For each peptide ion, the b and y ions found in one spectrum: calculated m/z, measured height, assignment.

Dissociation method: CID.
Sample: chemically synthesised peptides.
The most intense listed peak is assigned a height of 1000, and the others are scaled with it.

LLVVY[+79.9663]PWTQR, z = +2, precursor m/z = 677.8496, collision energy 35
moz 227.1754 | h 170 | ion b(2)
moz 303.1775 | h 50 | ion y(2)
moz 326.2438 | h 180 | ion b(3)
moz 404.2252 | h 20 | ion y(3)
moz 425.3122 | h 90 | ion b(4)
moz 465.6971 | h 20 | ion y(6)(2+)
moz 515.2313 | h 250 | ion y(7)(2+)
moz 564.7655 | h 1000 | ion y(8)(2+)
moz 590.3045 | h 10 | ion y(4)
moz 621.3076 | h 290 | ion y(9)(2+)
moz 668.3419 | h 610 | ion b(5)
moz 687.3573 | h 810 | ion y(5)
moz 930.3870 | h 460 | ion y(6)
moz 951.4740 | h 20 | ion b(7)
moz 1029.4553 | h 600 | ion y(7)
moz 1052.5216 | h 20 | ion b(8)
moz 1128.5238 | h 180 | ion y(8)
moz 1180.5802 | h 20 | ion b(9)

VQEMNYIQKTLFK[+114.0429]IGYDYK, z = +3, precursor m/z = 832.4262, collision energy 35
moz 294.6368 | h 20 | ion y(4)(2+)
moz 310.1761 | h 470 | ion y(2)
moz 323.1476 | h 20 | ion y(5)(2+)
moz 357.1768 | h 180 | ion b(3)
moz 425.2031 | h 170 | ion y(3)
moz 488.2173 | h 90 | ion b(4)
moz 500.7585 | h 100 | ion y(7)(2+)
moz 567.7842 | h 60 | ion b(9)(2+)
moz 574.2928 | h 330 | ion y(8)(2+)
moz 588.2664 | h 300 | ion y(4)
moz 602.2603 | h 100 | ion b(5)
moz 618.3081 | h 160 | ion b(10)(2+)
moz 630.8348 | h 60 | ion y(9)(2+)
moz 645.2878 | h 920 | ion y(5)
moz 674.8501 | h 110 | ion b(11)(2+)
moz 681.3586 | h 130 | ion y(10)(2+)
moz 745.4061 | h 240 | ion y(11)(2+)
moz 748.3843 | h 170 | ion b(12)(2+)
moz 758.3719 | h 800 | ion y(6)
moz 765.3236 | h 140 | ion b(6)
moz 809.4354 | h 190 | ion y(12)(2+)
moz 865.9774 | h 170 | ion y(13)(2+)
moz 869.4532 | h 450 | ion b(13)(2+)
moz 878.4077 | h 150 | ion b(7)
moz 925.9953 | h 410 | ion b(14)(2+)
moz 947.5091 | h 360 | ion y(14)(2+)
moz 954.5060 | h 190 | ion b(15)(2+)
moz 1000.5098 | h 390 | ion y(7)
moz 1004.5306 | h 400 | ion y(15)(2+)
moz 1006.4662 | h 160 | ion b(8)
moz 1036.0377 | h 170 | ion b(16)(2+)
moz 1070.0508 | h 720 | ion y(16)(2+)
moz 1093.5511 | h 400 | ion b(17)(2+)
moz 1134.5612 | h 1000 | ion b(9)
moz 1147.5782 | h 850 | ion y(8)
moz 1175.0829 | h 100 | ion b(18)(2+)
moz 1198.6014 | h 80 | ion y(18)(2+)
moz 1235.6089 | h 90 | ion b(10)
moz 1260.6624 | h 120 | ion y(9)
moz 1348.6930 | h 220 | ion b(11)
moz 1361.7100 | h 70 | ion y(10)
moz 1489.8049 | h 20 | ion y(11)
moz 1495.7614 | h 200 | ion b(12)
moz 1617.8635 | h 10 | ion y(12)

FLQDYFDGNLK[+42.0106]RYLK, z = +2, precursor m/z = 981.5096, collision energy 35
moz 389.2183 | h 30 | ion b(3)
moz 423.2602 | h 30 | ion y(3)
moz 504.2453 | h 60 | ion b(4)
moz 517.3113 | h 50 | ion y(8)(2+)
moz 574.8248 | h 30 | ion y(9)(2+)
moz 579.3613 | h 70 | ion y(4)
moz 648.3589 | h 20 | ion y(10)(2+)
moz 667.3086 | h 70 | ion b(5)
moz 729.8906 | h 340 | ion y(11)(2+)
moz 749.4669 | h 80 | ion y(5)
moz 770.3832 | h 60 | ion b(12)(2+)
moz 787.4041 | h 80 | ion y(12)(2+)
moz 814.3770 | h 40 | ion b(6)
moz 851.9149 | h 160 | ion b(13)(2+)
moz 862.5509 | h 50 | ion y(6)
moz 908.4568 | h 90 | ion b(14)(2+)
moz 929.4039 | h 210 | ion b(7)
moz 1033.6152 | h 1000 | ion y(8)
moz 1100.4684 | h 10 | ion b(9)
moz 1148.6422 | h 210 | ion y(9)
moz 1213.5524 | h 30 | ion b(10)
moz 1295.7107 | h 220 | ion y(10)
moz 1383.6580 | h 20 | ion b(11)
moz 1458.7739 | h 120 | ion y(11)
moz 1539.7590 | h 70 | ion b(12)
moz 1573.8009 | h 80 | ion y(12)
moz 1701.8595 | h 10 | ion y(13)
moz 1702.8224 | h 60 | ion b(13)
moz 1815.9065 | h 80 | ion b(14)

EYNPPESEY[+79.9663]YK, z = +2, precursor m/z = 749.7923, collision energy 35
moz 293.1132 | h 50 | ion b(2)
moz 310.1761 | h 20 | ion y(2)
moz 407.1561 | h 110 | ion b(3)
moz 498.1915 | h 30 | ion y(7)(2+)
moz 504.2089 | h 10 | ion b(4)
moz 546.7179 | h 1000 | ion y(8)(2+)
moz 553.2058 | h 40 | ion y(3)
moz 603.7394 | h 210 | ion y(9)(2+)
moz 682.2484 | h 20 | ion y(4)
moz 685.2711 | h 30 | ion y(10)(2+)
moz 730.3043 | h 30 | ion b(6)
moz 769.2804 | h 70 | ion y(5)
moz 898.3230 | h 10 | ion y(6)
moz 946.3788 | h 20 | ion b(8)
moz 995.3758 | h 110 | ion y(7)
moz 1092.4286 | h 900 | ion y(8)
moz 1206.4714 | h 60 | ion y(9)